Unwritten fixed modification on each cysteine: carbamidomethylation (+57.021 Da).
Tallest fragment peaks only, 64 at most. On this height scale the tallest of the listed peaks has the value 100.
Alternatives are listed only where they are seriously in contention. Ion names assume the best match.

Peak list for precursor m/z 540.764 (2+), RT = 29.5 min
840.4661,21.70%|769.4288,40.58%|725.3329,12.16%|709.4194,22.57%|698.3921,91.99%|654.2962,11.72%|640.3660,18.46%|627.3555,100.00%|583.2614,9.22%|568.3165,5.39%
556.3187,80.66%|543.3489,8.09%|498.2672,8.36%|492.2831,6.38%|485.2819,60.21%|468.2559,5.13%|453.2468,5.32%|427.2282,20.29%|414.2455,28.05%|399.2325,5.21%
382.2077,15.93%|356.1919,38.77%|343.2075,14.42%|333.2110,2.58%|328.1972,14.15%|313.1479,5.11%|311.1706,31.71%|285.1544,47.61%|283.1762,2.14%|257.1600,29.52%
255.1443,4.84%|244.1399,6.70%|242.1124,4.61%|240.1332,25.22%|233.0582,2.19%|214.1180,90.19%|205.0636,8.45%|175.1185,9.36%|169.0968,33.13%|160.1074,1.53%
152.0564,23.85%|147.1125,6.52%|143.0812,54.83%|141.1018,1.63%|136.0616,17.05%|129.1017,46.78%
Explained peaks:
mz,ion
143.08,b2
175.12,y1
214.12,b3
244.14,y2-H3PO4
257.16,a4
285.15,b4
328.20,a5
343.21,y3-H3PO4
356.19,b5
399.23,a6
414.25,y4-H3PO4
427.23,b6
485.28,y5-H3PO4
498.27,b7
556.32,y6-H3PO4
583.26,y5
627.36,y7-H3PO4
654.30,y6
698.39,y8-H3PO4
725.33,y7
769.43,y9-H3PO4
840.47,y10-H3PO4
Sequence: AAAAAAAAAVS[+79.9663]R
Estimated probability: 0.99
Chemical formula: C41H74N15O17P; Matched intensity: 72%; Bond coverage: 7 of 11; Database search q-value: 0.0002; Protein: E3 ubiquitin-protein ligase ZFP91 (ZFP91, Q96JP5); Location: 59-70; Organism: Homo sapiens

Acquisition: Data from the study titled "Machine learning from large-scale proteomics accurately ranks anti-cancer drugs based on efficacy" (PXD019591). Organism of origin: Homo sapiens. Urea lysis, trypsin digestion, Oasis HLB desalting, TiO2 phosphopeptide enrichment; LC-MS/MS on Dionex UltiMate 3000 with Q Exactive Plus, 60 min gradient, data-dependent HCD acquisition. Conditions of this sample: material: cancer cell line. Digestion was done with trypsin. The data come from Q Exactive Plus.